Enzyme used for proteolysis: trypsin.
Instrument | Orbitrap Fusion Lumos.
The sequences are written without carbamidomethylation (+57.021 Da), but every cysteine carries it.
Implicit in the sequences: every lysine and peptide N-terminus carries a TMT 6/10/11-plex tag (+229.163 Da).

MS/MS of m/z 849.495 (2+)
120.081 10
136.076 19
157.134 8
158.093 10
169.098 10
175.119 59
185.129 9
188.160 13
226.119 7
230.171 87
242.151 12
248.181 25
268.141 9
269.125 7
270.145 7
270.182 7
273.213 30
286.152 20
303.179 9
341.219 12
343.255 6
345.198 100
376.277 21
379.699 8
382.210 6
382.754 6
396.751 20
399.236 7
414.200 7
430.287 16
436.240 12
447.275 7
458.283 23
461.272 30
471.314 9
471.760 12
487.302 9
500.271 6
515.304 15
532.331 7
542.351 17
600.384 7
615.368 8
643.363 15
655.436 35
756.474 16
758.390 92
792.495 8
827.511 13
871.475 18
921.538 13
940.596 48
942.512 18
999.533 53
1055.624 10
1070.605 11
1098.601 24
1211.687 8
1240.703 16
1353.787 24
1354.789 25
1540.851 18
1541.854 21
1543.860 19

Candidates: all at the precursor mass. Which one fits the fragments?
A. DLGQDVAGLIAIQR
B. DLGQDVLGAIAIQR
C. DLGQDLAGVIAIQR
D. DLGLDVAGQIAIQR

Select C (DLGQDLAGVIAIQR). Totals of matched b and y ions: 15 for A, 15 for B, 20 for C and 12 for D.

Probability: 99%
What each peak is:
LA-CO internal	157.13
y1-NH3+	158.09
y1+	175.12
LA internal	185.13
tag ion	230.17
IQ internal	242.15
GVI internal	270.18
y2-NH3+	286.15
y2+	303.18
LAGV internal	341.22
b1+	345.20
y3-NH3+	399.24
LGQD internal	414.20
a2+	430.29
b2+	458.28
y4+	487.30
b3+	515.30
y5+	600.38
a4+	615.37
b4+	643.36
y7+	756.47
b5+	758.39
y8+	827.51
b6+	871.48
y9+	940.60
b7+	942.51
b8+	999.53
y10+	1055.62
a9+	1070.61
b9+	1098.60
b10+	1211.69
y12+	1240.70
y13+	1353.79
y13+ isotope	1354.79